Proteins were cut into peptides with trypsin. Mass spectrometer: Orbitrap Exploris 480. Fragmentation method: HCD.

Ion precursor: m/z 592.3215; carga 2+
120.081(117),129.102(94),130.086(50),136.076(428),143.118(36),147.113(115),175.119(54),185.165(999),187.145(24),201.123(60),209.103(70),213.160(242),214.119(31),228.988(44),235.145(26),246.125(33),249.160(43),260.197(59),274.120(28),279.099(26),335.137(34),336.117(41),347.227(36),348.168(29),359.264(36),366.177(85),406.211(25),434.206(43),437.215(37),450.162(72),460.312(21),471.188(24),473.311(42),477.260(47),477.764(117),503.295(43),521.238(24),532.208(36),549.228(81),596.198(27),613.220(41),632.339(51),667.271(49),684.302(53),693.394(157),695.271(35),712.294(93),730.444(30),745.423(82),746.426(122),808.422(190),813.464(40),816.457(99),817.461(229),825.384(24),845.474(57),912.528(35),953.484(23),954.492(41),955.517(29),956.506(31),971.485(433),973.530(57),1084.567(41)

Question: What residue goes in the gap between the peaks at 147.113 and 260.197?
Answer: Between the peaks lies a gap of 113.084, matching leucine or isoleucine (L/I), for which the residue mass is 113.084.

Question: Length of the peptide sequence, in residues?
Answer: 10 residues.

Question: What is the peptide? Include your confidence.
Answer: {"VIYDGYNVIK": "99%"}

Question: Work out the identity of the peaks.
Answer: 147.113 -> y1; 260.197 -> y2; 359.264 -> y3; 473.311 -> y4; 693.394 -> y6; 808.422 -> y7; 971.485 -> y8; 1084.567 -> y9; 213.160 -> b2; 825.384 -> b7; 129.102 -> y1-H2O; 130.086 -> y1-NH3; 953.484 -> y8-H2O; 185.165 -> a2; 214.119 -> internal NV; 279.099 -> internal YD; 335.137 -> internal GYN; 336.117 -> internal YDG; 434.206 -> internal GYNV; 450.162 -> internal DGYN; 136.076 -> Y immonium

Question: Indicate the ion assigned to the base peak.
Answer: m/z 185.165 is a2: the first 2 residues (VI), charge 1+, minus CO.

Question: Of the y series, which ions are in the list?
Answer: y1, y2, y3, y4, y6, y7, y8 and y9.

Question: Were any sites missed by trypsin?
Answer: It has none.

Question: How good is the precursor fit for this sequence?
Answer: The calculated m/z comes out at 592.3215, for an error of 0.0 ppm.